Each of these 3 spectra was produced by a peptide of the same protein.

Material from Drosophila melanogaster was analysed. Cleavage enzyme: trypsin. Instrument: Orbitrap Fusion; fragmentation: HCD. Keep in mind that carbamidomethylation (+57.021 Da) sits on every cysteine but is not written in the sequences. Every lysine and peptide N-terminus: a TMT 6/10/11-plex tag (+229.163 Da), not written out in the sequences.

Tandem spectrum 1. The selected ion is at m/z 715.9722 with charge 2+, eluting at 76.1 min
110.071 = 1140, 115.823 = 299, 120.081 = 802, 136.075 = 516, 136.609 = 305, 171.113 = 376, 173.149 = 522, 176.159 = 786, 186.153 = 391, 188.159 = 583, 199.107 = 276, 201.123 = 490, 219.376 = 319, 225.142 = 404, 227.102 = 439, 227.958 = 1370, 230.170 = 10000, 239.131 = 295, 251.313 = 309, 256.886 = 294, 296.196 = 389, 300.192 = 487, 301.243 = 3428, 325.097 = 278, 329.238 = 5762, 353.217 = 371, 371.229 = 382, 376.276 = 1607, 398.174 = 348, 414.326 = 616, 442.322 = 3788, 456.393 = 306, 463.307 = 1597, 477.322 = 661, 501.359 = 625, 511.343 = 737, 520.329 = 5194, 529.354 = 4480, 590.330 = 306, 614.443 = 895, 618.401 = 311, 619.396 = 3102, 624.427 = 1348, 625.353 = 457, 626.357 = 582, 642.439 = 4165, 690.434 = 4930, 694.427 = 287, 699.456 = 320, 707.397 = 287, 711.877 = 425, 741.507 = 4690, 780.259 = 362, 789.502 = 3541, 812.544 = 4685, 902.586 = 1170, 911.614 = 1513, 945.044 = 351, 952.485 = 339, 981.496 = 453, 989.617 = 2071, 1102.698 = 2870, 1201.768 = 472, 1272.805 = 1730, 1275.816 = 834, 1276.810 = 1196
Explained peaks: 376.276 y1 +K; 463.307 y2 +S; 520.329 y3 +G; 619.396 y4 +V; 690.434 y5 +A; 789.502 y6 +V; 902.586 y7 +L; 989.617 y8 +S; 1102.698 y9 +L; 329.238 b1 +V; 442.322 b2 +L; 529.354 b3 +S; 642.439 b4 +L; 741.507 b5 +V; 812.544 b6 +A; 911.614 b7 +V; 511.343 b3-H2O; 624.427 b4-H2O; 301.243 a1; 414.326 a2; 501.359 a3; 614.443 a4; 171.113 int VA; 201.123 int LS; 300.192 int SLV; 371.229 int SLVA; 230.170 intact tag
Best candidate: VLSLVAVGSK [0.99]

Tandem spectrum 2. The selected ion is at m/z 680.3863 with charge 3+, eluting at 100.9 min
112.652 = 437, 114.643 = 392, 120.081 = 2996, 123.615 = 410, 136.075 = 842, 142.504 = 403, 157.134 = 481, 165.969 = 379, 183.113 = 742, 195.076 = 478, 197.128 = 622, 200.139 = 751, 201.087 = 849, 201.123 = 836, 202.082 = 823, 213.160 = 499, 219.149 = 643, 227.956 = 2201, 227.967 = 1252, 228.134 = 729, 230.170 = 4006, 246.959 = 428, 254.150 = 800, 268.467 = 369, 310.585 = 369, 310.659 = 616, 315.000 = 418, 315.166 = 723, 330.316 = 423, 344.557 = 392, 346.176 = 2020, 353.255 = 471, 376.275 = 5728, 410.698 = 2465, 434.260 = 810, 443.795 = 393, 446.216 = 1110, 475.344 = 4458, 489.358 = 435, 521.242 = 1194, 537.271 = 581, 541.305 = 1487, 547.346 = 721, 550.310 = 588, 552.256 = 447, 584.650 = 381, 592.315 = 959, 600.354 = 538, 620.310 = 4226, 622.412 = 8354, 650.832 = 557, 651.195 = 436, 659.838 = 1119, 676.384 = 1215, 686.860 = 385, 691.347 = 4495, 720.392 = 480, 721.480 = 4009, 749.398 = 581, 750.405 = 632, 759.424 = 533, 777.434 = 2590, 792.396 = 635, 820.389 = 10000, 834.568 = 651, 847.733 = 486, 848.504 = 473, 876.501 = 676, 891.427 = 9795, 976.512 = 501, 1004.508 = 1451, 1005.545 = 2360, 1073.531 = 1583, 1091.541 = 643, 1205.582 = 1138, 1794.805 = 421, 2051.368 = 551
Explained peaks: 376.275 y1 +K; 475.344 y2 +V; 622.412 y3 +F; 721.480 y4 +V; 834.568 y5 +L; 521.242 b2 +MC; 620.310 b3 +V; 691.347 b4 +A; 820.389 b5 +E; 891.427 b6 +A; 1004.508 b7 +L; 1091.541 b8 +S; 1205.582 b9 +N; 1073.531 b8-H2O; 592.315 a3; 792.396 a5; 976.512 a7; 183.113 int LS-H2O; 200.139 int NL-CO; 201.087 int AE; 201.123 int LS; 202.082 int SN; 213.160 int LV; 228.134 int NL; 315.166 int LSN; 120.081 imm F; 230.170 intact tag
Best candidate: MCVAEALSNLVFVK [0.99]

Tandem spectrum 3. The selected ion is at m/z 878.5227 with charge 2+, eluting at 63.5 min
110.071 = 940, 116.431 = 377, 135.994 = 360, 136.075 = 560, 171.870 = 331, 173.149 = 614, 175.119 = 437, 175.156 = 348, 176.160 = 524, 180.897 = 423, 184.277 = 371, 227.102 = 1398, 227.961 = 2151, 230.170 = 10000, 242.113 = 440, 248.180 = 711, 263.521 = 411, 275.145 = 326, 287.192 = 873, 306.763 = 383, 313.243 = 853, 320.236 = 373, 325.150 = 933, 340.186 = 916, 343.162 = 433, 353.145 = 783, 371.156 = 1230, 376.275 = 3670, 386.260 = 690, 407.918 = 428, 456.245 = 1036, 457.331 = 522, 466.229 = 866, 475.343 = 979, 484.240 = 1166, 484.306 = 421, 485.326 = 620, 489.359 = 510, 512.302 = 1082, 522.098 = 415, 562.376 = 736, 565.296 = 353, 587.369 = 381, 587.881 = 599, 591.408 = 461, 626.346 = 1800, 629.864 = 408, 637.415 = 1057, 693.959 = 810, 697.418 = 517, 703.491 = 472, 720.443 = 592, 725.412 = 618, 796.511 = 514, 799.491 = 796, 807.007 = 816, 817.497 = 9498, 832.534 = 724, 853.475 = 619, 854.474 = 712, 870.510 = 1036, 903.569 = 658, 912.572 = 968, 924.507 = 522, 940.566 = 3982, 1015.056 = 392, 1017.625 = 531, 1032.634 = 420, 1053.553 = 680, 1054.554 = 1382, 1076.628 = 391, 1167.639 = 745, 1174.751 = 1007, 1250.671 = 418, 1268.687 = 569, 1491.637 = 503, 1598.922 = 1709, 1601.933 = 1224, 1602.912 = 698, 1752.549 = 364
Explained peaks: 376.275 y1 +K; 489.359 y2 +L; 703.491 y4 +LT; 832.534 y5 +E; 903.569 y6 +A; 287.192 b1 +G; 512.302 b3 +PQ; 626.346 b4 +N; 725.412 b5 +V; 853.475 b6 +Q; 924.507 b7 +A; 1053.553 b8 +E; 484.306 a3; 697.418 a5; 230.170 intact tag
Best candidate: GPQNVQAELTLK [0.99]

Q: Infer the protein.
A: Phosphoribosylformylglycinamidine synthase (Pfas, P35421).

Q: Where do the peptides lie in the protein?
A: VLSLVAVGSK (676-685), MCVAEALSNLVFVK (750-763), GPQNVQAELTLK (1068-1079).

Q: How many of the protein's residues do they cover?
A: 36 of its 1354 residues (3%).